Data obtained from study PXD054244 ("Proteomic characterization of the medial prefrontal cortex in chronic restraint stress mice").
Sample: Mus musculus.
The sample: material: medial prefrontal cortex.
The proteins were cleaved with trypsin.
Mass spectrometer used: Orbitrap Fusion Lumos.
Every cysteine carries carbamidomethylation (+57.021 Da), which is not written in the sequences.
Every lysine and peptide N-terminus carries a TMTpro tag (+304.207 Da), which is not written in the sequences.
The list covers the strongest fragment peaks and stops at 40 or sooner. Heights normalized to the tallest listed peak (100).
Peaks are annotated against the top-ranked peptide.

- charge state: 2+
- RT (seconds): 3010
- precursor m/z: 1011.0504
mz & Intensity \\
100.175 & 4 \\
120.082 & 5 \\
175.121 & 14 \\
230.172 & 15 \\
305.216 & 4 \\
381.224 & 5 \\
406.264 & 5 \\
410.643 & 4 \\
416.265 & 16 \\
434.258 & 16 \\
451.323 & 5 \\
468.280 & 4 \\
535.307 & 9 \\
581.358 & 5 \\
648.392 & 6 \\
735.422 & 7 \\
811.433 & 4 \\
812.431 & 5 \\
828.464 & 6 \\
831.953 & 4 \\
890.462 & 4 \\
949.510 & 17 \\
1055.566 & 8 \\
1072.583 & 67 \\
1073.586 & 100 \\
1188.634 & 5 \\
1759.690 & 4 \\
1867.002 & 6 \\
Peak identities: 120.08 is imm F | 175.12 is y1 | 305.22 is tag ion | 406.26 is a1 | 416.27 is y3 | 434.26 is b1 | 535.31 is b2 | 648.39 is b3 | 735.42 is b4 | 811.43 is y7-NH3 | 828.46 is y7 | 949.51 is b6 | 1055.57 is y9-NH3 | 1072.58 is y9
Proposed sequence: ETLSVDPFPLSDQIR
Reliability: very strong
Runners-up: none found
Modifications: only the fixed ones
Calculated monoisotopic mass: 2020.0802 Da
Mass error: +3.0 ppm
Intensity explained: 52%
Source protein: Protein transport protein Sec16A (Sec16a, E9QAT4)
Position in protein: 489-503
Organism: Mus musculus